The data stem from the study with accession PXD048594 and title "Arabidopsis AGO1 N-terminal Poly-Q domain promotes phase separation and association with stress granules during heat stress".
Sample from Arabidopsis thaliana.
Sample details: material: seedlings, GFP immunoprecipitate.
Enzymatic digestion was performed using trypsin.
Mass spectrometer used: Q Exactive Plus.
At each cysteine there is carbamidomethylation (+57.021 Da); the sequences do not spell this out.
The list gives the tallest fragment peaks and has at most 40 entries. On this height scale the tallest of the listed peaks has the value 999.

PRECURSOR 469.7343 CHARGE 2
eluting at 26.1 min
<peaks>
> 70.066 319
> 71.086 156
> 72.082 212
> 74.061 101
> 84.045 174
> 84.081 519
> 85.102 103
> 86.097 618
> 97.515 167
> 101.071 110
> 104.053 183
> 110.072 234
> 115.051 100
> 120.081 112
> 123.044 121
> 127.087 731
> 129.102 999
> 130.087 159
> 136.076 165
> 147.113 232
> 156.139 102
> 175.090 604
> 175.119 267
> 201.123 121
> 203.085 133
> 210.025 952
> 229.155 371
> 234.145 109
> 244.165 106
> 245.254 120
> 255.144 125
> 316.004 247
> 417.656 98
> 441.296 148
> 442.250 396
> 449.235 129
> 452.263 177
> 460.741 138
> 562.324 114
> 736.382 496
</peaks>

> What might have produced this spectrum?
AMSSLSQSK (0.85); else MASSNSTIK (0.15)
Different peptides fit this precursor.

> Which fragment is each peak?
Imm-Q-17 84.045, Imm-K-17 84.081, Imm-L/I 86.097, Imm-Q 101.071, Imm-M 104.053, y1-18 129.102, y1-17 130.087, y1 147.113, a2 175.090, b2 203.085, y2 234.145, y4 449.235, y5 562.324, y7 736.382

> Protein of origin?
BTB/POZ and TAZ domain-containing protein 1 (BT1, Q9FMK7), residues 334 to 342; the same sequence is also encoded elsewhere (other genes: 2).

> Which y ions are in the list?
y1, y2, y4, y5 and y7.